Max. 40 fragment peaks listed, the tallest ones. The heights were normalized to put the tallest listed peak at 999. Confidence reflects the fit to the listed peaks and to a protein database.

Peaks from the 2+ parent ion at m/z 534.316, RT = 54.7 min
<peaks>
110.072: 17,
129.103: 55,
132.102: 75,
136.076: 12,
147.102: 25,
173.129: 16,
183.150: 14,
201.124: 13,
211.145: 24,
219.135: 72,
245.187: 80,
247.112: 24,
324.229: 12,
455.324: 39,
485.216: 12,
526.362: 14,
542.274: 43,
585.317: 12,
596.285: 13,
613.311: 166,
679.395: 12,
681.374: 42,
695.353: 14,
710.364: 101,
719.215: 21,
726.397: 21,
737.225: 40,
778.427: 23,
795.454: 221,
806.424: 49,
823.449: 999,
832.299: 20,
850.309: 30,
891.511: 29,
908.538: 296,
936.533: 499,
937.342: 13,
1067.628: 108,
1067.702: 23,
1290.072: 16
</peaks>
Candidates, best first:
  KEFHAPLII	99%
Mods: none | Theoretical neutral mass: 1066.6175 Da | Protein match: UDP-N-acetylhexosamine pyrophosphorylase (UAP1, Q16222) | Species: Homo sapiens
Peak annotations: imm H 110.072 | y1+ 132.102 | internal PL-CO 183.150 | internal PL 211.145 | y2+ 245.187 | internal PLI 324.229 | y4+ 455.324 | internal EFHA 485.216 | y5+ 526.362 | b4+ 542.274 | a5+ 585.317 | b5-NH3+ 596.285 | b5+ 613.311 | b6+ 710.364 | a7+ 795.454 | b7-NH3+ 806.424 | b7+ 823.449 | a8+ 908.538 | b8+ 936.533 | precursor+ 1067.628

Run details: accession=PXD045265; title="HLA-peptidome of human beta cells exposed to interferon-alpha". Taxon: Homo sapiens. Conditions of this sample: strain: ECN90 beta-cell line; material: pancreatic beta cells; treatment: interferon-alpha; fraction: odd HPLC fractions pool. Prep note: protease digestion skipped. Run on Q Exactive HF.